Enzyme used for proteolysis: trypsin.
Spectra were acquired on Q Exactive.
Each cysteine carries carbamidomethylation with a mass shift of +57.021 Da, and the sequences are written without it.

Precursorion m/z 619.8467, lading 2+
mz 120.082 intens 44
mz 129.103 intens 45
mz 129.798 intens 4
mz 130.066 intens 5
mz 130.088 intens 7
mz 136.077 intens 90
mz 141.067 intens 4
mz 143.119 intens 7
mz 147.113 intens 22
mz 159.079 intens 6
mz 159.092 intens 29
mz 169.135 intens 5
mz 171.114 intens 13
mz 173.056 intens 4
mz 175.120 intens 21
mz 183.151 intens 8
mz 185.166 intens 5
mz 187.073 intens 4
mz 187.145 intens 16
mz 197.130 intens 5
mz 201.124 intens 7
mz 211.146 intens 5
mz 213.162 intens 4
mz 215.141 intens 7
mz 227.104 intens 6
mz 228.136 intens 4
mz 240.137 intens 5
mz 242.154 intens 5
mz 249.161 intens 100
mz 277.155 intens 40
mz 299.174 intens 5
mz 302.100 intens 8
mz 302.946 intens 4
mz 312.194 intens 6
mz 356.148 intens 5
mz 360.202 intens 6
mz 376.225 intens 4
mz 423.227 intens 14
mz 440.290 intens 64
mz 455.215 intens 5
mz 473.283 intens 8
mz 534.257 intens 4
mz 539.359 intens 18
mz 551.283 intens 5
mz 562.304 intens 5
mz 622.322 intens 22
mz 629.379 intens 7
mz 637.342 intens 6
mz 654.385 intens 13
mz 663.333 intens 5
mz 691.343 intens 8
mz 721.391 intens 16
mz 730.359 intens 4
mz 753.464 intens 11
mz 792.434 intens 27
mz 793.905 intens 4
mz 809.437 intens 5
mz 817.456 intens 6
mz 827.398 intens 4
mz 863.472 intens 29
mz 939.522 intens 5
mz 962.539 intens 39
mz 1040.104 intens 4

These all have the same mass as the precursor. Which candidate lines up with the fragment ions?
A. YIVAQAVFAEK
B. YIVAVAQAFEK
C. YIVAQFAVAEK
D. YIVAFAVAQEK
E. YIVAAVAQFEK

Choose E, YIVAAVAQFEK. Count the b and y ions that match: 6 for A, 8 for B, 6 for C, 6 for D and 10 for E.

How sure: confident, 99%
Identified fragments: 120.08 = imm. F; 129.10 = y1-H2O; 130.09 = y1-NH3; 136.08 = imm. Y; 143.12 = int VA-CO; 147.11 = y1; 171.11 = int VA; 185.17 = int IV-CO; 213.16 = int IV; 249.16 = a2; 277.16 = b2; 299.17 = int VAQ; 376.23 = b3; 423.23 = y3; 534.26 = y4-NH3; 551.28 = y4; 622.32 = y5; 721.39 = y6; 792.43 = y7; 863.47 = y8; 962.54 = y9